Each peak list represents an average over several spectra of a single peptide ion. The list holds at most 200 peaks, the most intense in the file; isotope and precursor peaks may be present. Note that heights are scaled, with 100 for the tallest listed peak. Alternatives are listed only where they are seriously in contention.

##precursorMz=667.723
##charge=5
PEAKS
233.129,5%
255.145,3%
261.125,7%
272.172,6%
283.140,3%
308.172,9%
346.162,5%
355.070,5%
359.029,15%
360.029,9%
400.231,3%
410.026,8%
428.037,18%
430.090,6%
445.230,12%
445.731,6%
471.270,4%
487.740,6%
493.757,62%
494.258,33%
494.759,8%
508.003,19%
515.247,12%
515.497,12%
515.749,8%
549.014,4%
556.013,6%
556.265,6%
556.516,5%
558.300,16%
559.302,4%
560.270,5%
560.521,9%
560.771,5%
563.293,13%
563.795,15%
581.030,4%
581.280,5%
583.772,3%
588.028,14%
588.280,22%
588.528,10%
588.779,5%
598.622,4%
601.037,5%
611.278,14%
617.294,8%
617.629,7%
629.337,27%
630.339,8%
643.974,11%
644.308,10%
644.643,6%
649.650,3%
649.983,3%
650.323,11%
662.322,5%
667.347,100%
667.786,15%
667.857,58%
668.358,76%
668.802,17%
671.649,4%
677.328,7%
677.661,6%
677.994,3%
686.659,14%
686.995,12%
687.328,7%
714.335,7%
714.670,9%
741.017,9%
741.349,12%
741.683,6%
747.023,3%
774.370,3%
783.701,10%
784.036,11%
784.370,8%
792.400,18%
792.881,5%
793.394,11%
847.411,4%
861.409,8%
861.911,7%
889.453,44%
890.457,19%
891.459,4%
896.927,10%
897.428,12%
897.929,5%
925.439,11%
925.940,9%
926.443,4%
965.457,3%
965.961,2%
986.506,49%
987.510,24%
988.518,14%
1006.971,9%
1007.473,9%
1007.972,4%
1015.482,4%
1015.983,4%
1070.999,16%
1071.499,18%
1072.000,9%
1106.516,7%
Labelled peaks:
y2	272.17
y3	400.23
y4	471.27
y5	558.30
y6	629.34
y7	792.40
y8	889.45
y8²⁺	445.23
y9	986.51
y9²⁺	493.76
b17²⁺	896.93
b18²⁺	965.46
b18³⁺	643.97
b19³⁺	686.66
b20³⁺	741.02
b21³⁺	783.70
y2-NH3	255.15
PY-CO internal	233.13
PY internal	261.13
PAN internal	283.14
PANAQE internal	611.28
y8²⁺ M+1	445.73
y9²⁺ M+1	494.26
y9²⁺ M+2	494.76
y5 M+1	559.30
y6 M+1	630.34
b18³⁺ M+1	644.31
b18³⁺ M+2	644.64
b19³⁺ M+1	687.00
b19³⁺ M+2	687.33
b20³⁺ M+1	741.35
b20³⁺ M+2	741.68
b21³⁺ M+1	784.04
b21³⁺ M+2	784.37
y7 M+1	793.39
y8 M+1	890.46
y8 M+2	891.46
b17²⁺ M+1	897.43
b17²⁺ M+2	897.93
b18²⁺ M+1	965.96
y9 M+1	987.51
y9 M+2	988.52
First choice: HAPANAQEHEAARPSPQHQYQPPYASAQPR
Est. probability: 90%
Theoretical neutral mass: 3333.5776 Da | Source protein: Cell division protein ZipA (zipA, P77173) | Order not shown by the fragments: H1-Q17, P29-R30

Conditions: The material is from Escherichia coli. The fragmentation method was HCD.